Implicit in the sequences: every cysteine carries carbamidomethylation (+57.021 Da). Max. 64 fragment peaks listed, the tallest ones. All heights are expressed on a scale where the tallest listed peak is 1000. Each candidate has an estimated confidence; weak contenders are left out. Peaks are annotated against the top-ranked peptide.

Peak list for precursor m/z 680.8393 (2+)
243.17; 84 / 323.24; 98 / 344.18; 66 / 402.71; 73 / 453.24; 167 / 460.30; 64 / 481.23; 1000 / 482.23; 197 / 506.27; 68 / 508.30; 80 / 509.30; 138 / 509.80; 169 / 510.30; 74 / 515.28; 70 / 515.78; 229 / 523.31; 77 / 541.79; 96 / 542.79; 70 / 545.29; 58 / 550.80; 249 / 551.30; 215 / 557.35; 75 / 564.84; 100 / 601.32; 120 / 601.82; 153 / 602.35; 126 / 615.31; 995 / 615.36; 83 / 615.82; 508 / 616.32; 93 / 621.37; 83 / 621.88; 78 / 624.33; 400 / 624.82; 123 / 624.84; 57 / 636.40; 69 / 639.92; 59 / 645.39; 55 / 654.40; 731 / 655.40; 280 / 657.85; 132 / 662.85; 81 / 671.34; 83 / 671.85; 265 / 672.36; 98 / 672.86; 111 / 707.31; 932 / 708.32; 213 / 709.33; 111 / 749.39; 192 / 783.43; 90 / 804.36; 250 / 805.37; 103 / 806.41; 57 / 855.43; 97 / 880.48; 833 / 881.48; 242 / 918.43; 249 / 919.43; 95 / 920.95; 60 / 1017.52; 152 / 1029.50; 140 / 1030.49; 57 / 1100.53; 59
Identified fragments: [(243.17, "y2-H2O"), (344.18, "b3"), (402.71, "b7²⁺"), (453.24, "a4"), (460.30, "y4"), (481.23, "b4"), (482.23, "b4 13C"), (509.30, "y9²⁺"), (515.28, "b9²⁺"), (550.80, "b10²⁺"), (557.35, "y5"), (615.31, "b11²⁺ or y11-H2O²⁺"), (624.33, "y11²⁺"), (636.40, "y6-H2O"), (654.40, "y6"), (655.40, "y6 13C"), (671.85, "precursor-H2O²⁺"), (707.31, "b6"), (708.32, "b6 13C"), (783.43, "y7"), (804.36, "b7"), (805.37, "b7 13C"), (880.48, "y8"), (881.48, "y8 13C"), (1017.52, "y9"), (1029.50, "b9"), (1030.49, "b9 13C"), (1100.53, "b10")]
Sequence: [Acetyl]-ATEHPEPPKAEL (0.99)
Modified residues: acetylation on the N-terminus
Formula: C60H93N15O21
Matched intensity: 65%
Backbone bonds with an ion: 9 of 11
Protein match: Splicing factor 3B subunit 2 (SF3B2, Q13435)
Measured neutral mass: 1359.664 Da
Order taken from the database: T2-E3, E11-L12

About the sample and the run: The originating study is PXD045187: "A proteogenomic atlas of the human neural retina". Species of origin: Homo sapiens. Recorded for this sample: material: neural retina; clinical group: healthy (no visual impairment). Protein cleavage by chymotrypsin. The peptides were measured on timsTOF Pro 2. Fragments were measured at unit resolution, so match them within 0.5 m/z.